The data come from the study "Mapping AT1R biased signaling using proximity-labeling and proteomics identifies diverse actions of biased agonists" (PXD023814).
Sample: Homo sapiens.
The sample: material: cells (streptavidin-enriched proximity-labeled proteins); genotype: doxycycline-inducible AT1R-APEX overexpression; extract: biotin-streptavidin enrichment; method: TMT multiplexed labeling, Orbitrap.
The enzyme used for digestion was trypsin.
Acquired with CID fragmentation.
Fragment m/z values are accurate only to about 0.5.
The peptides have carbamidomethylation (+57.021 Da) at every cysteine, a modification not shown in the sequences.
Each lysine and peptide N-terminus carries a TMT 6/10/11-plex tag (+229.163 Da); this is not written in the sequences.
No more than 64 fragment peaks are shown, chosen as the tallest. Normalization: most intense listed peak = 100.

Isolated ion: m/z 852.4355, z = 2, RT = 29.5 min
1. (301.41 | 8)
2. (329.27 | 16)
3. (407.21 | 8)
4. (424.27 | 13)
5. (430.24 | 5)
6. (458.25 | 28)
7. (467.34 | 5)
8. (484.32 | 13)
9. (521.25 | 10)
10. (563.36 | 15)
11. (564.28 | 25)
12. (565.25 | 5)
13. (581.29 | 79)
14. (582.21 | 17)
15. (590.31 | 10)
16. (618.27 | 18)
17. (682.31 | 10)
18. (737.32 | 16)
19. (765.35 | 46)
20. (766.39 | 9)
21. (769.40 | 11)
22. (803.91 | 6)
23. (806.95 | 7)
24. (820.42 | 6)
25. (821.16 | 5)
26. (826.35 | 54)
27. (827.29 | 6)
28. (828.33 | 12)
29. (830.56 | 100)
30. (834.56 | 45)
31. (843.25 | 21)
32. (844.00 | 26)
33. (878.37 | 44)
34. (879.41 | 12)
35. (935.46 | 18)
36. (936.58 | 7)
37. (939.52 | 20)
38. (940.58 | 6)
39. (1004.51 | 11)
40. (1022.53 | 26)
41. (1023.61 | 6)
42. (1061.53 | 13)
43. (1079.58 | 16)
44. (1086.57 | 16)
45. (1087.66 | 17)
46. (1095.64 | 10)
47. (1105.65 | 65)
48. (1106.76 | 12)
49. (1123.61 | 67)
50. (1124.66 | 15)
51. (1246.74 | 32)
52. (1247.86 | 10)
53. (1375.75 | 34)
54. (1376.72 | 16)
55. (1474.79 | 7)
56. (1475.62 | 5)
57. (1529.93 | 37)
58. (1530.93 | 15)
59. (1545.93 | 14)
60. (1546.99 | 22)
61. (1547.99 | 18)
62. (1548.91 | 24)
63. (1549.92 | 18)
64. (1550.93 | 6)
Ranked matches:
* VECFIGSTPPPDR	99%
Molecular formula: C72[13C]4H119N18[15N]O23S; Error: +0.8 ppm; Matched intensity: 62%; Organism: Homo sapiens; Observed mass: 1702.856 Da
What each peak is: y5 581.29; b8 1123.61; y8 826.35; b4 765.35; b5 878.37; b12 1529.93; y12 1375.75; y11 1246.74; b2 458.25; b7 1022.53; y5-NH3 564.28; precursor-H2O++ 843.25; y9 939.52; b6 935.46; b3 618.27; y5 M+1 582.21; b1 329.27; a4 737.32; y12 M+1 1376.72; y10 1086.57; y5-H2O 563.36; b8 M+1 1124.66; b12 M+1 1530.93; y4 484.32; b5 M+1 879.41; y7 769.40; b7-H2O 1004.51; y11 M+1 1247.86; y6 682.31; a3 590.31; b4 M+1 766.39; b6 M+1 936.58; b7 M+1 1023.61; y8 M+1 827.29; y9 M+1 940.58; y5-NH3 M+1 565.25; y4-NH3 467.34; a2 430.24